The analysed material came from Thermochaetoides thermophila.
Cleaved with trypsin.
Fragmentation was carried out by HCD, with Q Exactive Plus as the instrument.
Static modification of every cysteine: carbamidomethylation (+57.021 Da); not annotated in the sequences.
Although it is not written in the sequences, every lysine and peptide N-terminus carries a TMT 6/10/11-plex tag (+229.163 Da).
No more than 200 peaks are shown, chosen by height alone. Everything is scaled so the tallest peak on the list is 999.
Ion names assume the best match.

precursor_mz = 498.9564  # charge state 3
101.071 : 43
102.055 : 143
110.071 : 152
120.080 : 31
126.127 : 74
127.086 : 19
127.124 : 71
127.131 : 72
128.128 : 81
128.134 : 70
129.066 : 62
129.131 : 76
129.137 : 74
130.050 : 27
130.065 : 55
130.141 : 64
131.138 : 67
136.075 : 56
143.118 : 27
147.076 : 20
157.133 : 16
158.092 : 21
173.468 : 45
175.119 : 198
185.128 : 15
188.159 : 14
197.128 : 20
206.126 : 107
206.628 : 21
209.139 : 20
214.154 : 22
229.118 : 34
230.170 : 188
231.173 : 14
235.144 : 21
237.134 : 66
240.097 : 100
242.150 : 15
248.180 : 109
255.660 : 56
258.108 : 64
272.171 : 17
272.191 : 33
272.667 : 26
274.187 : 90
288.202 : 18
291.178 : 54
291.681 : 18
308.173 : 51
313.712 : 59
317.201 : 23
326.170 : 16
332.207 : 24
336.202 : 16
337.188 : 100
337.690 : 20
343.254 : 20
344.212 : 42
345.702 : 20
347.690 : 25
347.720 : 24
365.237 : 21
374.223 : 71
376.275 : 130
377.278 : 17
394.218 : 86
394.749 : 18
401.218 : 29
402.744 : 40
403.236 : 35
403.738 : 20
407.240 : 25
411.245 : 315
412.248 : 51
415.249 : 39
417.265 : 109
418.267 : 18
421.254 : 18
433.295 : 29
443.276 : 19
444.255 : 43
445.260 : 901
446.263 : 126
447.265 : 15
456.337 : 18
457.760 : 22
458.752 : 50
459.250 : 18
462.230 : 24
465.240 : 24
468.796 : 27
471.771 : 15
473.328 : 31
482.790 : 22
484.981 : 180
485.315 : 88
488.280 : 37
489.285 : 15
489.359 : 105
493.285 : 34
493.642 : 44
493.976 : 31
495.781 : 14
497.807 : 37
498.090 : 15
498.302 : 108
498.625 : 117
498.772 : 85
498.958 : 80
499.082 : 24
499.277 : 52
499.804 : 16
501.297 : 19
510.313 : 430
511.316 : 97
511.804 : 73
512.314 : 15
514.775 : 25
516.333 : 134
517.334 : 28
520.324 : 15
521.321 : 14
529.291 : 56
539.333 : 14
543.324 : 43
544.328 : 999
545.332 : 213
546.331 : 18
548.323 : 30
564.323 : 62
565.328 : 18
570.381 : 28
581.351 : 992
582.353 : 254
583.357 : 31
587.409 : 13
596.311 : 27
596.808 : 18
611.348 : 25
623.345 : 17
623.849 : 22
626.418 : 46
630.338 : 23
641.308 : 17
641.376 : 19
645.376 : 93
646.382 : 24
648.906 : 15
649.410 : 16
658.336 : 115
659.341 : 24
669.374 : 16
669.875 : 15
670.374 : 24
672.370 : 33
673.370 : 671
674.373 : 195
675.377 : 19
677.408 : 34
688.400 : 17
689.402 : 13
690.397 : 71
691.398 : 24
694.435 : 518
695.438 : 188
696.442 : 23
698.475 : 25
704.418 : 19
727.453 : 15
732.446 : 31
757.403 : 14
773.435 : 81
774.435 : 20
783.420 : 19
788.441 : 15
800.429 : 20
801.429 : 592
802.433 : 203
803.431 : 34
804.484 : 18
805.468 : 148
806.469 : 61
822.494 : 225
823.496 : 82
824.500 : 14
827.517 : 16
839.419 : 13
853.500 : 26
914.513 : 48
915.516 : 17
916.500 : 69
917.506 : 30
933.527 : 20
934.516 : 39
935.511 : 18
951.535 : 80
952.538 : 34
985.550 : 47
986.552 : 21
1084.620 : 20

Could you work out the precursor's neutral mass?
The neutral mass is 1493.847 Da, from (m/z − 1.00728) × 3.

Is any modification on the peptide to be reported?
None.

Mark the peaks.
544.328 b4; 581.351 y5; 445.260 b3; 673.370 b5; 801.429 b6; 694.435 y6; 510.313 y4; 411.245 y3; 582.353 y5 isotope; 822.494 y7; 545.332 b4 isotope; 802.433 b6 isotope; 175.119 y1; 674.373 b5 isotope; 230.170 tag ion; 695.438 y6 isotope; 110.071 imm(H); 805.468 y7-NH3; 102.055 imm(E); 516.333 a4; 446.263 b3 isotope; 417.265 a3; 206.126 y3 2+; 240.097 int(EQ-H2O); 511.316 y4 isotope; 645.376 a5; 274.187 y2; 394.218 y3-NH3; 823.496 y7 isotope; 128.128 tag reporter; 773.435 a6; 498.958 precursor 3+; 951.535 y8; 129.131 tag reporter; 129.137 tag reporter; 126.127 tag reporter; 127.131 tag reporter; 374.223 b2; 127.124 tag reporter; 128.134 tag reporter; 131.138 tag reporter; 237.134 int(VH); 258.108 int(EQ); 130.141 tag reporter; 129.066 int(GA); 564.323 y5-NH3; 806.469 y7-NH3 isotope; 255.660 y4 2+; 291.178 y5 2+; 412.248 y3 isotope; 308.173 int(AVH); 914.513 b7; 985.550 b8; 101.071 imm(Q); 934.516 y8-NH3; 403.236 y7-NH3 2+; 677.408 y6-NH3; 229.118 int(VE); 493.285 precursor-NH3 3+; 952.538 y8 isotope; 803.431 b6 2nd isotope; 583.357 y5 2nd isotope; 517.334 a4 isotope; 611.348 b10 2+; 407.240 int(AVHV); 646.382 a5 isotope; 347.720 y6 2+; 696.442 y6 2nd isotope; 317.201 b1; 214.154 int(QL-CO); 986.552 b8 isotope; 206.628 y3 2+ isotope; 158.092 y1-NH3; 933.527 y8-H2O; 774.435 a6 isotope; 209.139 int(VH-CO); 403.738 y7-NH3 2+ isotope; 1084.620 b9; 675.377 b5 2nd isotope; 783.420 b6-H2O; 421.254 int(LAVH); 565.328 y5-NH3 isotope; 546.331 b4 2nd isotope; 418.267 a3 isotope; 291.681 y5 2+ isotope; 915.516 b7 isotope; 157.133 int(LA-CO); 336.202 int(VHV); 185.128 int(LA); 242.150 int(QL); 447.265 b3 2nd isotope; 231.173 tag ion isotope; 824.500 y7 2nd isotope

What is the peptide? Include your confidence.
SGAVEQLAVHVR (confidence 99%)

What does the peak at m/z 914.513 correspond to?
The annotation at m/z 914.513 is b7, which stands for the first 7 residues (SGAVEQL), charge 1+.